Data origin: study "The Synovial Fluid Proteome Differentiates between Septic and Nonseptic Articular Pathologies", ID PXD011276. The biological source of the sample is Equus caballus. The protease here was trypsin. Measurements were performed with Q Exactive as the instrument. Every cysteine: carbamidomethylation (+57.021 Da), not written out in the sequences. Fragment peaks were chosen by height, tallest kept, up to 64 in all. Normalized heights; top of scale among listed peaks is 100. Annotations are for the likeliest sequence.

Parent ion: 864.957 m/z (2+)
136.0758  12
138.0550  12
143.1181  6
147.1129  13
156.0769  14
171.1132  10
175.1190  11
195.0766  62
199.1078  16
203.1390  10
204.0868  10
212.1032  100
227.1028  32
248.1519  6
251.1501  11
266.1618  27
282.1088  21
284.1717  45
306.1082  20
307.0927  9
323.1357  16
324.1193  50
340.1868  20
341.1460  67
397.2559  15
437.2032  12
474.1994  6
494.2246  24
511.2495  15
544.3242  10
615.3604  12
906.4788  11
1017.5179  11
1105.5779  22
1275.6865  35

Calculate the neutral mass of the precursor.
1727.899 Da, calculated as (m/z − 1.00728) × 2.

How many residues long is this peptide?
Peptide length = 16 residues.

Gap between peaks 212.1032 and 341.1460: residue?
The match is glutamate (E): gap 129.0428, residue mass 129.0426.

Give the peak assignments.
143.1181 [LG-CO internal]; 147.1129 [y1]; 171.1132 [LG internal]; 195.0766 [b2-NH3]; 199.1078 [PE-CO internal]; 212.1032 [b2]; 227.1028 [PE internal]; 251.1501 [IH internal]; 266.1618 [y2-H2O]; 284.1717 [y2]; 323.1357 [b3-H2O]; 324.1193 [b3-NH3]; 340.1868 [PEL internal]; 341.1460 [b3]; 397.2559 [y3]; 437.2032 [b4-NH3]; 494.2246 [b5-NH3]; 511.2495 [b5]; 544.3242 [y4]; 615.3604 [y5]; 906.4788 [y8]; 1017.5179 [y9-NH3]; 1105.5779 [y10]; 1275.6865 [y12]

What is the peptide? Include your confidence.
NPELGLAQGSFAFIHK (99%)

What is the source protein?
Serpin family A member 10 (SERPINA10, A0A5F5Q4D2), residues 187 to 202.

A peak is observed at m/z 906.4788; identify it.
The ion at m/z 906.4788 is y8, corresponding to the last 8 residues (GSFAFIHK), charge 1+.